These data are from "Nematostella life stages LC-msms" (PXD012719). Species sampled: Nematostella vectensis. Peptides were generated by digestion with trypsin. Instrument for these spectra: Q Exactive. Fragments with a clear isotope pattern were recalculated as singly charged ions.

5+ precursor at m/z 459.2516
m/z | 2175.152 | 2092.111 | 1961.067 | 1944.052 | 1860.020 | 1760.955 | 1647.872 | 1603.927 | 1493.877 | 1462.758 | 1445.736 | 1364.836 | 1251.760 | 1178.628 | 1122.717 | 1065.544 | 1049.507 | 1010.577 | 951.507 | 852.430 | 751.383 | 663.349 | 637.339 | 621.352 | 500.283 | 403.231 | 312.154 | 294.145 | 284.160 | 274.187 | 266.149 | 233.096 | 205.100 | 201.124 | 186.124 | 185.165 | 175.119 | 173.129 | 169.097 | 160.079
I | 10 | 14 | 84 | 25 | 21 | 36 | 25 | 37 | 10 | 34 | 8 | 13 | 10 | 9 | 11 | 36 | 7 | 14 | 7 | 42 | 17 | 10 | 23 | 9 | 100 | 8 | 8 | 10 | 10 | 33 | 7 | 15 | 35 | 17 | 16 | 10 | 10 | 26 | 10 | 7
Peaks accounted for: y1 175.119, y2 274.187, y3 403.231, y4 500.283, y5 637.339, y6 751.383, y7 852.430, y8 951.507, y9 1065.544, y10 1178.628, y11^2 663.349, y12 1462.758, y13 1647.872, y14 1760.955, y15 1860.020, y16 1961.067, y17 2092.111, b2 201.124, y12-NH3 1445.736, y16-NH3 1944.052, y18-H2O 2175.152, a2 173.129, int. TM-CO 205.100, int. TM 233.096
Call: VTMTVLK(cam)HFINVTNHPEVR
Estimated probability: 0.65
Other candidates: VTMTVLKH(cam)FINVTNHPEVR - 0.15
The site of the modification is ambiguous.
From protein: Vitellogenin (NEMVEDRAFT_v1g205229, A7S177); Taxon: Nematostella vectensis; Precursor neutral mass: 2291.222 Da